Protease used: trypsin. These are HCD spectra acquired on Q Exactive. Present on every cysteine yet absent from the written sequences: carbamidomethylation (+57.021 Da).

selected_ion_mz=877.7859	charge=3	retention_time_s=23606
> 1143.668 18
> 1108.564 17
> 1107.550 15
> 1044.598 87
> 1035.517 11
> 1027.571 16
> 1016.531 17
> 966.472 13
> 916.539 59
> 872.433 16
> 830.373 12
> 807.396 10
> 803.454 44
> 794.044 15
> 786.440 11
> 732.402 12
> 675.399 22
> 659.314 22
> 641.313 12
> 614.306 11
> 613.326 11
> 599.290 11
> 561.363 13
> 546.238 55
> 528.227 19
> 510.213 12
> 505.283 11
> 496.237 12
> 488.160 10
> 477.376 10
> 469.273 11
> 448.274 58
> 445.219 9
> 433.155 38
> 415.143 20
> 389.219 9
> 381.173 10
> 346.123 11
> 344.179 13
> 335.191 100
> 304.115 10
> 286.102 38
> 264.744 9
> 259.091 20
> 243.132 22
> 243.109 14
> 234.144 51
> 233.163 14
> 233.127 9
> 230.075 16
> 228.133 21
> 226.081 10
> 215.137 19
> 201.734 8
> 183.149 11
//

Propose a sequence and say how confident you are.
SSEELIETLEDNQVQLQNLITSK, 99%

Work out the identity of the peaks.
215.137 -> internal-TL, 228.133 -> internal-QV, 230.075 -> internal-DN, 234.144 -> y2, 243.109 -> internal-NQ, 243.132 -> internal-EL, 259.091 -> internal-EE, 286.102 -> b3-H2O, 304.115 -> b3, 335.191 -> y3, 344.179 -> internal-IET, 346.123 -> internal-SEE, 415.143 -> b4-H2O, 433.155 -> b4, 448.274 -> y4, 469.273 -> internal-QVQL, 528.227 -> b5-H2O, 546.238 -> b5, 561.363 -> y5, 641.313 -> b6-H2O, 659.314 -> b6, 675.399 -> y6, 786.440 -> y7-NH3, 803.454 -> y7, 916.539 -> y8, 1027.571 -> y9-NH3, 1044.598 -> y9, 1143.668 -> y10

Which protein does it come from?
AAA+ ATPase domain-containing protein (TRIADDRAFT_20411, B3RPT9, Trichoplax adhaerens), residues 1444 to 1466.

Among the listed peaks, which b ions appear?
b3, b4, b5 and b6.

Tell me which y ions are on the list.
y2, y3, y4, y5, y6, y7, y8, y9 and y10.